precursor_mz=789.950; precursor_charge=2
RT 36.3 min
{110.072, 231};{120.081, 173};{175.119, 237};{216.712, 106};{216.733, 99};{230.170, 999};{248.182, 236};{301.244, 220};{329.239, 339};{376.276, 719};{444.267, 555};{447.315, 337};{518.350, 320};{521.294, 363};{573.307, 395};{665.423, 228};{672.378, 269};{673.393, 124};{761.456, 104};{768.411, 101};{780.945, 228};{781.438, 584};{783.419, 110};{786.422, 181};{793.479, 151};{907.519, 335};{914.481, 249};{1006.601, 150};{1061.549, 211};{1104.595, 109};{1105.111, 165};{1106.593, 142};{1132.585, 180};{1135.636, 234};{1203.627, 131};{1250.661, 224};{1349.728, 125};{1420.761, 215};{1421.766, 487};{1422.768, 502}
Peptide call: (tmt)-VN(deam)EVNQFAAK(tmt) 0.99
Modified residues: a TMT 6/10/11-plex tag on the N-terminus, deamidation on N2 and a TMT 6/10/11-plex tag on K10; Theoretical neutral mass: 1577.8819 Da; Explained intensity: 69%; Bonds covered: 9 of 9; Order not shown by the fragments: none
Peak annotations:
{110.072, 231} [n/a];{120.081, 173} [imm(F)];{175.119, 237} [n/a];{216.712, 106} [n/a];{216.733, 99} [n/a];{230.170, 999} [intact tag];{248.182, 236} [n/a];{301.244, 220} [a1];{329.239, 339} [b1];{376.276, 719} [y1];{444.267, 555} [b2];{447.315, 337} [y2];{518.350, 320} [y3];{521.294, 363} [n/a];{573.307, 395} [b3];{665.423, 228} [y4];{672.378, 269} [b4];{673.393, 124} [n/a];{761.456, 104} [n/a];{768.411, 101} [b5-H2O];{780.945, 228} [prec-H2O++];{781.438, 584} [prec-NH3++];{783.419, 110} [n/a];{786.422, 181} [b5];{793.479, 151} [y5];{907.519, 335} [y6];{914.481, 249} [b6];{1006.601, 150} [n/a];{1061.549, 211} [b7];{1104.595, 109} [a8];{1105.111, 165} [n/a];{1106.593, 142} [n/a];{1132.585, 180} [b8];{1135.636, 234} [y8];{1203.627, 131} [b9];{1250.661, 224} [y9];{1349.728, 125} [n/a];{1420.761, 215} [n/a];{1421.766, 487} [n/a];{1422.768, 502} [n/a]

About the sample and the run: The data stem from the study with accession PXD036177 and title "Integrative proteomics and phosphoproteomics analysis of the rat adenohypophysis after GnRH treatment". The biological material was derived from Rattus norvegicus. The sample: material: adenohypophysis; multiplexed conditions: negative control and GnRH (gonadorelin) treated. The proteins underwent trypsin digestion. Acquisition: HCD on Q Exactive HF.